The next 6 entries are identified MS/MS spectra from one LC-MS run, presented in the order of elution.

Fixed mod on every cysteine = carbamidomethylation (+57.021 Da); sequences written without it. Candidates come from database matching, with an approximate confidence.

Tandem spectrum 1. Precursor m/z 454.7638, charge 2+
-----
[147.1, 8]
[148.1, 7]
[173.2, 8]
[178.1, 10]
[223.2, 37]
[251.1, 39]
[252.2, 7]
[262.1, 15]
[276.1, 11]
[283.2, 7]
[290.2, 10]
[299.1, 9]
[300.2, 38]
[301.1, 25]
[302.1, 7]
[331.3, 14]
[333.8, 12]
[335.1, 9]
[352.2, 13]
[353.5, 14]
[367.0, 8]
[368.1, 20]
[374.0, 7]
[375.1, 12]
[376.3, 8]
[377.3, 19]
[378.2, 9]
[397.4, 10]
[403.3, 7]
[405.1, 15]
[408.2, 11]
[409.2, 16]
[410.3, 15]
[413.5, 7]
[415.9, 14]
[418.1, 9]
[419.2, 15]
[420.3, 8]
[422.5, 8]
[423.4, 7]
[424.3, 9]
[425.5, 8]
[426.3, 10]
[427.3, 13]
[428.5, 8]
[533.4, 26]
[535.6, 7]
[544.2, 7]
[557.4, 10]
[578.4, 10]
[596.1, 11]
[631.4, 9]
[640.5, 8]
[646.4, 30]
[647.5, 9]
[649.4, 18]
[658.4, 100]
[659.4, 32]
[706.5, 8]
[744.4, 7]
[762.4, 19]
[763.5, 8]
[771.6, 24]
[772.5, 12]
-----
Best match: HITPEAIK, very high
Ion assignments:
-----
[147.1, 8] y1
[148.1, 7] unknown
[173.2, 8] unknown
[178.1, 10] unknown
[223.2, 37] a2
[251.1, 39] b2
[252.2, 7] unknown
[262.1, 15] unknown
[276.1, 11] unknown
[283.2, 7] unknown
[290.2, 10] unknown
[299.1, 9] unknown
[300.2, 38] unknown
[301.1, 25] unknown
[302.1, 7] unknown
[331.3, 14] y3
[333.8, 12] unknown
[335.1, 9] unknown
[352.2, 13] b3
[353.5, 14] unknown
[367.0, 8] unknown
[368.1, 20] unknown
[374.0, 7] unknown
[375.1, 12] unknown
[376.3, 8] unknown
[377.3, 19] unknown
[378.2, 9] unknown
[397.4, 10] unknown
[403.3, 7] unknown
[405.1, 15] unknown
[408.2, 11] unknown
[409.2, 16] unknown
[410.3, 15] unknown
[413.5, 7] unknown
[415.9, 14] unknown
[418.1, 9] unknown
[419.2, 15] unknown
[420.3, 8] unknown
[422.5, 8] unknown
[423.4, 7] unknown
[424.3, 9] unknown
[425.5, 8] unknown
[426.3, 10] unknown
[427.3, 13] unknown
[428.5, 8] unknown
[533.4, 26] unknown
[535.6, 7] unknown
[544.2, 7] unknown
[557.4, 10] y5
[578.4, 10] b5
[596.1, 11] unknown
[631.4, 9] b6-18
[640.5, 8] unknown
[646.4, 30] unknown
[647.5, 9] unknown
[649.4, 18] b6
[658.4, 100] y6
[659.4, 32] y6 M+1
[706.5, 8] unknown
[744.4, 7] b7-18
[762.4, 19] b7
[763.5, 8] b7 M+1
[771.6, 24] y7
[772.5, 12] y7 M+1
-----

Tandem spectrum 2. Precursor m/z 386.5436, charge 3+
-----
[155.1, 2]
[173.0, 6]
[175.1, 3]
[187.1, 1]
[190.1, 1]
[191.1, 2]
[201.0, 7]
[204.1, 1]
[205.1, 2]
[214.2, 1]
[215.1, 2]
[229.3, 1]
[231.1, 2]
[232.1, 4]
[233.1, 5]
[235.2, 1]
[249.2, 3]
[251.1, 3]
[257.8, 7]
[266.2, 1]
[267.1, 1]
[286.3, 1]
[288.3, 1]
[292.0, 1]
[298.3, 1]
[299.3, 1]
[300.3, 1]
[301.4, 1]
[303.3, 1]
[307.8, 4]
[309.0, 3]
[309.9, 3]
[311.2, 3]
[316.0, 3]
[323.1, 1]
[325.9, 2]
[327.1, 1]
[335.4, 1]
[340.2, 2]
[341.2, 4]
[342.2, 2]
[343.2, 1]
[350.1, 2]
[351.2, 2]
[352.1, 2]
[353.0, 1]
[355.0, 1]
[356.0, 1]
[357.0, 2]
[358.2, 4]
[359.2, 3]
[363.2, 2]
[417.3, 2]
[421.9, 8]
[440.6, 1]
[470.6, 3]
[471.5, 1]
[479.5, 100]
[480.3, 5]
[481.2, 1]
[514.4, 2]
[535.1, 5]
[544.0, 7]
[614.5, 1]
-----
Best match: AEDVEPTLKR, high
Ion assignments:
-----
[155.1, 2] unknown
[173.0, 6] a2
[175.1, 3] y1
[187.1, 1] unknown
[190.1, 1] unknown
[191.1, 2] unknown
[201.0, 7] b2
[204.1, 1] unknown
[205.1, 2] unknown
[214.2, 1] unknown
[215.1, 2] unknown
[229.3, 1] unknown
[231.1, 2] unknown
[232.1, 4] unknown
[233.1, 5] unknown
[235.2, 1] unknown
[249.2, 3] unknown
[251.1, 3] unknown
[257.8, 7] unknown
[266.2, 1] unknown
[267.1, 1] unknown
[286.3, 1] unknown
[288.3, 1] unknown
[292.0, 1] unknown
[298.3, 1] unknown
[299.3, 1] unknown
[300.3, 1] unknown
[301.4, 1] unknown
[303.3, 1] unknown
[307.8, 4] y5^2
[309.0, 3] unknown
[309.9, 3] unknown
[311.2, 3] unknown
[316.0, 3] b3
[323.1, 1] unknown
[325.9, 2] unknown
[327.1, 1] unknown
[335.4, 1] unknown
[340.2, 2] unknown
[341.2, 4] unknown
[342.2, 2] unknown
[343.2, 1] unknown
[350.1, 2] unknown
[351.2, 2] unknown
[352.1, 2] unknown
[353.0, 1] unknown
[355.0, 1] unknown
[356.0, 1] unknown
[357.0, 2] unknown
[358.2, 4] unknown
[359.2, 3] unknown
[363.2, 2] unknown
[417.3, 2] unknown
[421.9, 8] y7^2
[440.6, 1] unknown
[470.6, 3] unknown
[471.5, 1] unknown
[479.5, 100] y8^2
[480.3, 5] unknown
[481.2, 1] unknown
[514.4, 2] unknown
[535.1, 5] unknown
[544.0, 7] unknown
[614.5, 1] unknown
-----

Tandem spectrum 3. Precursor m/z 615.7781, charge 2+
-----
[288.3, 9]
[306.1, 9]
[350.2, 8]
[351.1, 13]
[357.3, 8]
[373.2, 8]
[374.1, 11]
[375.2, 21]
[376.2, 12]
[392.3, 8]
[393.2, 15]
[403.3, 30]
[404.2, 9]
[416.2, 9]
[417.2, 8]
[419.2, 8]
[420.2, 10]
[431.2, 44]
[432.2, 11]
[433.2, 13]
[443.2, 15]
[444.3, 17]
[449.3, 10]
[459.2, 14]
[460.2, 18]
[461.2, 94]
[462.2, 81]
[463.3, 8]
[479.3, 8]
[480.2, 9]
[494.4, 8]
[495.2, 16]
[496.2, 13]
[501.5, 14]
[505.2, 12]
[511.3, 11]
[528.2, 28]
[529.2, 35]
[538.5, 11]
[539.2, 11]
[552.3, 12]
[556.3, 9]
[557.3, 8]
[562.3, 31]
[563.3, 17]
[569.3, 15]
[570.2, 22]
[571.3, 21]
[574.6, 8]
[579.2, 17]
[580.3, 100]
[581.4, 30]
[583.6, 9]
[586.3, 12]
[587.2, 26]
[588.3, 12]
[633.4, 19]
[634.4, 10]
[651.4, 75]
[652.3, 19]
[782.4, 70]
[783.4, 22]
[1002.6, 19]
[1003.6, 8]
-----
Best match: EVGYMAGM[Oxidation]TQK, very high
Ion assignments:
-----
[288.3, 9] unknown
[306.1, 9] unknown
[350.2, 8] unknown
[351.1, 13] unknown
[357.3, 8] unknown
[373.2, 8] unknown
[374.1, 11] unknown
[375.2, 21] unknown
[376.2, 12] y3
[392.3, 8] unknown
[393.2, 15] unknown
[403.3, 30] unknown
[404.2, 9] unknown
[416.2, 9] unknown
[417.2, 8] unknown
[419.2, 8] unknown
[420.2, 10] unknown
[431.2, 44] b4-18
[432.2, 11] b4-18 M+1
[433.2, 13] unknown
[443.2, 15] unknown
[444.3, 17] unknown
[449.3, 10] b4
[459.2, 14] unknown
[460.2, 18] unknown
[461.2, 94] unknown
[462.2, 81] unknown
[463.3, 8] unknown
[479.3, 8] unknown
[480.2, 9] unknown
[494.4, 8] unknown
[495.2, 16] unknown
[496.2, 13] unknown
[501.5, 14] unknown
[505.2, 12] unknown
[511.3, 11] unknown
[528.2, 28] unknown
[529.2, 35] unknown
[538.5, 11] unknown
[539.2, 11] unknown
[552.3, 12] a5
[556.3, 9] unknown
[557.3, 8] unknown
[562.3, 31] b5-18
[563.3, 17] unknown
[569.3, 15] unknown
[570.2, 22] unknown
[571.3, 21] unknown
[574.6, 8] unknown
[579.2, 17] unknown
[580.3, 100] y5
[581.4, 30] y5 M+1
[583.6, 9] unknown
[586.3, 12] unknown
[587.2, 26] unknown
[588.3, 12] unknown
[633.4, 19] b6-18 or y6-18
[634.4, 10] unknown
[651.4, 75] y6
[652.3, 19] y6 M+1
[782.4, 70] y7
[783.4, 22] y7 M+1
[1002.6, 19] y9
[1003.6, 8] y9 M+1
-----

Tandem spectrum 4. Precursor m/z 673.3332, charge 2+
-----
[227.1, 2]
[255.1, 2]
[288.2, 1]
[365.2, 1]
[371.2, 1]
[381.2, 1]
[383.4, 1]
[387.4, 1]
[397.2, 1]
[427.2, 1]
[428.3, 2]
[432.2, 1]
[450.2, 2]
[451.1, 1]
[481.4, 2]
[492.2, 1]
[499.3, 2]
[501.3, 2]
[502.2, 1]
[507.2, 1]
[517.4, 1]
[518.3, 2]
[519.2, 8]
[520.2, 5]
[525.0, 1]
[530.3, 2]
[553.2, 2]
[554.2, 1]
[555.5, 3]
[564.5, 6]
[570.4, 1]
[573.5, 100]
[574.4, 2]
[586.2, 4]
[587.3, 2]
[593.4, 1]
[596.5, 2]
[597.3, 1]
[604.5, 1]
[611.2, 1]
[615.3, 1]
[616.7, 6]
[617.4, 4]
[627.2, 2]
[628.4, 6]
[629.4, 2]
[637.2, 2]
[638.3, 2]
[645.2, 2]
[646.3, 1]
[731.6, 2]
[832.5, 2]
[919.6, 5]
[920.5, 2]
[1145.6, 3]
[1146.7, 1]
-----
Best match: ISPESTDNDVLR, very high
Ion assignments:
-----
[227.1, 2] unknown
[255.1, 2] unknown
[288.2, 1] unknown
[365.2, 1] unknown
[371.2, 1] unknown
[381.2, 1] unknown
[383.4, 1] unknown
[387.4, 1] unknown
[397.2, 1] unknown
[427.2, 1] unknown
[428.3, 2] unknown
[432.2, 1] unknown
[450.2, 2] unknown
[451.1, 1] unknown
[481.4, 2] unknown
[492.2, 1] unknown
[499.3, 2] unknown
[501.3, 2] unknown
[502.2, 1] unknown
[507.2, 1] unknown
[517.4, 1] unknown
[518.3, 2] unknown
[519.2, 8] unknown
[520.2, 5] unknown
[525.0, 1] unknown
[530.3, 2] unknown
[553.2, 2] unknown
[554.2, 1] unknown
[555.5, 3] unknown
[564.5, 6] y10-18^2
[570.4, 1] unknown
[573.5, 100] y10^2
[574.4, 2] unknown
[586.2, 4] unknown
[587.3, 2] unknown
[593.4, 1] unknown
[596.5, 2] unknown
[597.3, 1] unknown
[604.5, 1] unknown
[611.2, 1] unknown
[615.3, 1] unknown
[616.7, 6] unknown
[617.4, 4] unknown
[627.2, 2] unknown
[628.4, 6] unknown
[629.4, 2] unknown
[637.2, 2] unknown
[638.3, 2] unknown
[645.2, 2] unknown
[646.3, 1] unknown
[731.6, 2] y6
[832.5, 2] unknown
[919.6, 5] y8
[920.5, 2] y8 M+1
[1145.6, 3] y10
[1146.7, 1] y10 M+1
-----

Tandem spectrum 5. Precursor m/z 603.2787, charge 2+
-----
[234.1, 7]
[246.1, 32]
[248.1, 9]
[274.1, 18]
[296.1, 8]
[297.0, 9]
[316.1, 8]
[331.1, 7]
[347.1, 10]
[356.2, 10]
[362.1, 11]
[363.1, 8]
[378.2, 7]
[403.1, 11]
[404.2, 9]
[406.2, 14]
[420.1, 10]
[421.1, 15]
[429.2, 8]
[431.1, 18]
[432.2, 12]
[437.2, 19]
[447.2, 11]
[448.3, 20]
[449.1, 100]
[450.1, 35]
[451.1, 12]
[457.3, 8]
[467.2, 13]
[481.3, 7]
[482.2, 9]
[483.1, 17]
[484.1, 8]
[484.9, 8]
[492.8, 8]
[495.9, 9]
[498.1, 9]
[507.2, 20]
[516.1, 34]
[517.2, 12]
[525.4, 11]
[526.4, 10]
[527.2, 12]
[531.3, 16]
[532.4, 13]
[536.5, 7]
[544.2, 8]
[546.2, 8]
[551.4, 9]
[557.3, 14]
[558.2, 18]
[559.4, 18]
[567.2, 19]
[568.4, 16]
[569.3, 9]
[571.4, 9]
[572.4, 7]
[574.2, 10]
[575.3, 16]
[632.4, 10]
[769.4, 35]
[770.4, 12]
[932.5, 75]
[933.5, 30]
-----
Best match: CIYYVTGDSK, very high
Ion assignments:
-----
[234.1, 7] y2
[246.1, 32] a2
[248.1, 9] unknown
[274.1, 18] b2
[296.1, 8] unknown
[297.0, 9] unknown
[316.1, 8] unknown
[331.1, 7] y3-18
[347.1, 10] unknown
[356.2, 10] unknown
[362.1, 11] unknown
[363.1, 8] unknown
[378.2, 7] unknown
[403.1, 11] unknown
[404.2, 9] unknown
[406.2, 14] y4
[420.1, 10] unknown
[421.1, 15] unknown
[429.2, 8] unknown
[431.1, 18] unknown
[432.2, 12] unknown
[437.2, 19] b3
[447.2, 11] unknown
[448.3, 20] unknown
[449.1, 100] unknown
[450.1, 35] unknown
[451.1, 12] unknown
[457.3, 8] unknown
[467.2, 13] unknown
[481.3, 7] unknown
[482.2, 9] unknown
[483.1, 17] unknown
[484.1, 8] unknown
[484.9, 8] unknown
[492.8, 8] unknown
[495.9, 9] unknown
[498.1, 9] unknown
[507.2, 20] y5
[516.1, 34] unknown
[517.2, 12] unknown
[525.4, 11] unknown
[526.4, 10] unknown
[527.2, 12] unknown
[531.3, 16] unknown
[532.4, 13] unknown
[536.5, 7] unknown
[544.2, 8] unknown
[546.2, 8] unknown
[551.4, 9] unknown
[557.3, 14] unknown
[558.2, 18] unknown
[559.4, 18] unknown
[567.2, 19] unknown
[568.4, 16] unknown
[569.3, 9] unknown
[571.4, 9] unknown
[572.4, 7] unknown
[574.2, 10] unknown
[575.3, 16] unknown
[632.4, 10] unknown
[769.4, 35] y7
[770.4, 12] y7 M+1
[932.5, 75] y8
[933.5, 30] y8 M+1
-----

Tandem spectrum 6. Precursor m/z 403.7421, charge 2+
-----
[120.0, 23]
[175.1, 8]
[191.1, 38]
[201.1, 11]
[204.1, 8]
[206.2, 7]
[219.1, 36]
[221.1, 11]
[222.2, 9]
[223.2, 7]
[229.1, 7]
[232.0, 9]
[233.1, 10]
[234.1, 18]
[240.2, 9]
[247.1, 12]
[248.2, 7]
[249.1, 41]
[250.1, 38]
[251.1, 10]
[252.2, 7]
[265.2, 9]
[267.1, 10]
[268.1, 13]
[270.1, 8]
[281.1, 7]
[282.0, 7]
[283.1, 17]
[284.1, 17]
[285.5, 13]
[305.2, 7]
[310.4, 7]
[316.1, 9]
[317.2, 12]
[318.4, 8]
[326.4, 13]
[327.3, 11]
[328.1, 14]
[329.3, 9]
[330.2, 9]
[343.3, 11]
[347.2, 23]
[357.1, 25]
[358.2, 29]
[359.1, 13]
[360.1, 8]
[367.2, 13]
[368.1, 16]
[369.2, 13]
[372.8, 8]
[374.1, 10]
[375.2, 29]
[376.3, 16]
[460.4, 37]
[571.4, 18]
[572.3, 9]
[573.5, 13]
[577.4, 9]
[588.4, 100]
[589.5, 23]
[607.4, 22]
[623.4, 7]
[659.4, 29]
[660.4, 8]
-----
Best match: FAQLLSK, very high
Ion assignments:
-----
[120.0, 23] unknown
[175.1, 8] unknown
[191.1, 38] a2
[201.1, 11] b2-18
[204.1, 8] unknown
[206.2, 7] unknown
[219.1, 36] b2
[221.1, 11] unknown
[222.2, 9] unknown
[223.2, 7] unknown
[229.1, 7] unknown
[232.0, 9] unknown
[233.1, 10] unknown
[234.1, 18] y2
[240.2, 9] unknown
[247.1, 12] unknown
[248.2, 7] unknown
[249.1, 41] unknown
[250.1, 38] unknown
[251.1, 10] unknown
[252.2, 7] unknown
[265.2, 9] unknown
[267.1, 10] unknown
[268.1, 13] unknown
[270.1, 8] unknown
[281.1, 7] unknown
[282.0, 7] unknown
[283.1, 17] unknown
[284.1, 17] unknown
[285.5, 13] unknown
[305.2, 7] unknown
[310.4, 7] unknown
[316.1, 9] unknown
[317.2, 12] unknown
[318.4, 8] unknown
[326.4, 13] unknown
[327.3, 11] unknown
[328.1, 14] unknown
[329.3, 9] unknown
[330.2, 9] b3-17 or y3-17
[343.3, 11] unknown
[347.2, 23] b3 or y3
[357.1, 25] unknown
[358.2, 29] unknown
[359.1, 13] unknown
[360.1, 8] unknown
[367.2, 13] unknown
[368.1, 16] unknown
[369.2, 13] unknown
[372.8, 8] unknown
[374.1, 10] unknown
[375.2, 29] unknown
[376.3, 16] unknown
[460.4, 37] y4
[571.4, 18] y5-17
[572.3, 9] y5-17 M+1
[573.5, 13] unknown
[577.4, 9] unknown
[588.4, 100] y5
[589.5, 23] y5 M+1
[607.4, 22] unknown
[623.4, 7] unknown
[659.4, 29] y6
[660.4, 8] b6
-----

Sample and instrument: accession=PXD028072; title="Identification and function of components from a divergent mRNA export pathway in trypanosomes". The sample was obtained from Trypanosoma cruzi Dm28c. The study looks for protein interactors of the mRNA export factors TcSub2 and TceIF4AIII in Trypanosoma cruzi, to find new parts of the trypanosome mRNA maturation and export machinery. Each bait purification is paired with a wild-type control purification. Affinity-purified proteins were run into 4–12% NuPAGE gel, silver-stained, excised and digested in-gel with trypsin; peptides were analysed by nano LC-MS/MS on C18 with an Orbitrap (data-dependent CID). Conditions of this sample: strain: Dm28c; treatment: pull-down bait TceIF4AIII. The peptides result from digestion with trypsin. Instrument of acquisition: LTQ Orbitrap XL ETD. Fragment tolerance: 0.5 m/z.